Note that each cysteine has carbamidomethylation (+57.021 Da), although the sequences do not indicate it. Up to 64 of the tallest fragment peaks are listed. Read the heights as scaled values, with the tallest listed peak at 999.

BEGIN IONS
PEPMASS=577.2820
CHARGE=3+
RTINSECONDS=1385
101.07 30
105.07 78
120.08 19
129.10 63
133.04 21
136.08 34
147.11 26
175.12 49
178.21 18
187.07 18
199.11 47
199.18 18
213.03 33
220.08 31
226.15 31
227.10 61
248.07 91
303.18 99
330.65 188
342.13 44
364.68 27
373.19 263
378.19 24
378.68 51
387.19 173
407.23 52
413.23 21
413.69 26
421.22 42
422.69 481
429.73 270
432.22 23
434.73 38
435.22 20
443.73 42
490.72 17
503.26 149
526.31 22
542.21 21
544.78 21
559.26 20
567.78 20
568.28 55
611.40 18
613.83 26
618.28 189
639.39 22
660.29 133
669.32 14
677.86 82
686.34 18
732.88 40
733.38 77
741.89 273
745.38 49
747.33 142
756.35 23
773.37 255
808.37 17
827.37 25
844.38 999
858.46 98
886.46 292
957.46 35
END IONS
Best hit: SCQQRLLPEDAEQR
Assignment confidence: near certain, 99%
PTMs: only the fixed ones | Formula: C69H116N24O26S | Observed mass: 1728.824 Da | Order not shown by the fragments: S1-C2
Marked peaks:
| m/z | ion |
|---|---|
| 175.12 | y(1)+ |
| 303.18 | y(2)+ |
| 432.22 | y(3)+ |
| 503.26 | y(4)+ |
| 618.28 | y(5)+ |
| 747.33 | y(6)+ |
| 844.38 | y(7)+ |
| 422.69 | y(7)++ |
| 957.46 | y(8)+ |
| 613.83 | y(10)++ |
| 677.86 | y(11)++ |
| 741.89 | y(12)++ |
| 248.07 | b(2)+ |
| 660.29 | b(5)+ |
| 330.65 | b(5)++ |
| 773.37 | b(6)+ |
| 387.19 | b(6)++ |
| 886.46 | b(7)+ |
| 443.73 | b(7)++ |
| 413.69 | y(7)-H2O++ |
| 732.88 | y(12)-H2O++ |
| 733.38 | y(12)-NH3++ |
| 756.35 | b(6)-NH3+ |
| 378.19 | b(6)-H2O++ |
| 378.68 | b(6)-NH3++ |
| 434.73 | b(7)-H2O++ |
| 435.22 | b(7)-NH3++ |
| 220.08 | a(2)+ |
| 745.38 | a(6)+ |
| 858.46 | a(7)+ |
| 187.07 | int DA |
| 199.11 | int PE-CO |
| 227.10 | int PE |
| 342.13 | int PED |
| 413.23 | int QQR |
| 526.31 | int QQRL |
| 542.21 | int PEDAE |
| 101.07 | immonium Q |
| 133.04 | immonium C(cam) |

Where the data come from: Sample details: run type: standard; material: synthetic tryptic peptide pool. For these measurements the instrument was Orbitrap Fusion ETD and fragmentation was done by HCD. Source: synthetic peptides.